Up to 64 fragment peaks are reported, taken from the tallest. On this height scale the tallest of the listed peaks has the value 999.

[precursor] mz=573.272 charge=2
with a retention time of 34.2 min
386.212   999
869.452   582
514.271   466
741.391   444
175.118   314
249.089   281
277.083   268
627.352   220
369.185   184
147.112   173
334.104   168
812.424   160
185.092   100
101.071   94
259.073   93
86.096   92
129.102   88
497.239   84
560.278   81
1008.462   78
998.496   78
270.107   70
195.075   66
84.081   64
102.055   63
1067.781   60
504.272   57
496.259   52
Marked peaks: y(1) (175.12); y(3) (386.21); y(4) (514.27); y(5) (627.35); y(6) (741.39); y(7) (812.42); y(8) (869.45); y(9) (998.50); b(2) (277.08); b(3) (334.10); y(3)-17 (369.19); y(4)-18 (496.26); y(4)-17 (497.24); b(2)-18 (259.07); b(3)-64 (270.11); a(2) (249.09); immonium L/I (86.10); immonium Q (101.07); immonium E (102.06)
Top candidate: M[Oxidation]EGANIQPNR [99%]
Molecular formula: C45H76N16O17S | Share of listed intensity explained: 86% | Source protein: Leucine-rich PPR motif-containing protein, mitochondrial (Lrpprc, Q6PB66) | Position in protein: 187-196 | Precursor neutral mass: 1144.529 Da | Order not fixed by the main ion series: P8-N9

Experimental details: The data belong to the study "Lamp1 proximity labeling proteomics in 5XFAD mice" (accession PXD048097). The sample was obtained from Mus musculus. For digestion, trypsin was used. MS instrument: Q Exactive | fragmentation: HCD.